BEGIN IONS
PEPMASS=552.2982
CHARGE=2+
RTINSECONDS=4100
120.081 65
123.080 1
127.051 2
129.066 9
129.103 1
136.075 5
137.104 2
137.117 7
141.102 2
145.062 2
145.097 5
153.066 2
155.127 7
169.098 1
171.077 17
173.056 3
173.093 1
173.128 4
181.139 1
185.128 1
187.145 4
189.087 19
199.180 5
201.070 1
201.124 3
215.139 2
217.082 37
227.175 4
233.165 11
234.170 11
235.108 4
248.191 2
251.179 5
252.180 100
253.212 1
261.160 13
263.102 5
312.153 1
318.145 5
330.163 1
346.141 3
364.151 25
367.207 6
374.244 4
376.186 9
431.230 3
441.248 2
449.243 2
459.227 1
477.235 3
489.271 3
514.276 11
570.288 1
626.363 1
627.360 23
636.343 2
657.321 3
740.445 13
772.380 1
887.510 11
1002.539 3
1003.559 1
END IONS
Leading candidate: TDFLIFDPK(+8)
Confidence: firm
Modifications: a heavy SILAC label on K9 | Molecular formula: C47[13C]6H78N8[15N]2O15 | Calculated monoisotopic mass: 1102.5790 Da | Backbone bonds with an ion: 8 of 8 | From protein: Heparanase (HPSE, Q9Y251) | Protein positions: 99-107 | Taxon: Homo sapiens | Measured neutral mass: 1102.582 Da | Residues the ladder does not order: none
Matched peaks:
  155.127 y1
  252.180 y2
  367.207 y3
  514.276 y4
  627.360 y5
  740.445 y6
  887.510 y7
  1002.539 y8
  217.082 b2
  364.151 b3
  477.235 b4
  137.117 y1-H2O
  234.170 y2-H2O
  346.141 b3-H2O
  459.227 b4-H2O
  189.087 a2
  449.243 a4
  199.180 internal LI-CO
  227.175 internal LI
  233.165 internal FL-CO
  235.108 internal DF-CO
  261.160 internal FL
  263.102 internal DF
  374.244 internal FLI
  376.186 internal DFL
  489.271 internal DFLI
  120.081 imm(F)

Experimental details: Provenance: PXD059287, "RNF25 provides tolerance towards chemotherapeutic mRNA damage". Sample species: Homo sapiens. SILAC HAP1 lysates (RIPA, 500 mM NaCl, sonication) pooled 1:1:1, acetone precipitated, trypsin digested; diGly antibody or TiO2 enrichment, SCX fractionation, StageTips; nanoLC C18 55 cm, DDA top15 HCD on Orbitrap. Sample conditions: strain: HAP1; material: cells; dose: 5 µM; time: 4 hours; extract: diGly (ubiquitin remnant) peptide enrichment. The protease used was trypsin. Instrument: Q Exactive Plus (fragmentation by HCD).